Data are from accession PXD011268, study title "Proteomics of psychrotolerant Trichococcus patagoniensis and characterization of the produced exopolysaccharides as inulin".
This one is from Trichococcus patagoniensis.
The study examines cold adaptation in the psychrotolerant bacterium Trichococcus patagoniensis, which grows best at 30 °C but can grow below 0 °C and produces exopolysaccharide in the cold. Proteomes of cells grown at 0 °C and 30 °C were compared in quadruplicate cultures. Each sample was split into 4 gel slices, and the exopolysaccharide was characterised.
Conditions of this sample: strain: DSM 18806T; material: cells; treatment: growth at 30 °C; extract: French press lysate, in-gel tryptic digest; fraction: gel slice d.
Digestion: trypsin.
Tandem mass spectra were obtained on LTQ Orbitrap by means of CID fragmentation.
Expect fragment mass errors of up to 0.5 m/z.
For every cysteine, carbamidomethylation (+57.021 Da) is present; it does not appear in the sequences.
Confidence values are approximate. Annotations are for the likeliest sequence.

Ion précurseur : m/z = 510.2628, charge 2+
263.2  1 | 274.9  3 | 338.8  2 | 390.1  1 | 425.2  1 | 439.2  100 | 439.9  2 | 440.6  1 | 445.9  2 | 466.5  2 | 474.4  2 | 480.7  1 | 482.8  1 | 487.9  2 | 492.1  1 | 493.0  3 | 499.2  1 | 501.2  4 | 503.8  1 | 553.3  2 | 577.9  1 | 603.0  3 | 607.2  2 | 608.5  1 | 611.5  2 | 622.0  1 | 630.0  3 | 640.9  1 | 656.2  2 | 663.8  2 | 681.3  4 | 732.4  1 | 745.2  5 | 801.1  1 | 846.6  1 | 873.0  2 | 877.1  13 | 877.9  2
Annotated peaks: y2 = 274.9, b4 = 338.8, y7++ = 439.2, precursor-H2O++ = 501.2, b6 = 630.0, y5 = 681.3, b7 = 745.2, b8 = 873.0, y7 = 877.1, y7 M+1 = 877.9
Candidate: AAPVQYDQK, firm, 99%
Modifications: none
Molecular formula: C45H70N12O15
Error: +2.6 ppm
Share of listed intensity explained: 77%
Cleavages seen: 5 of 8
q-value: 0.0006
Protein: Arginine biosynthesis bifunctional protein ArgJ (argJ, A0A2T5IIL9)
Residues: 54-62
Taxon: Trichococcus patagoniensis
Measured neutral mass: 1018.511 Da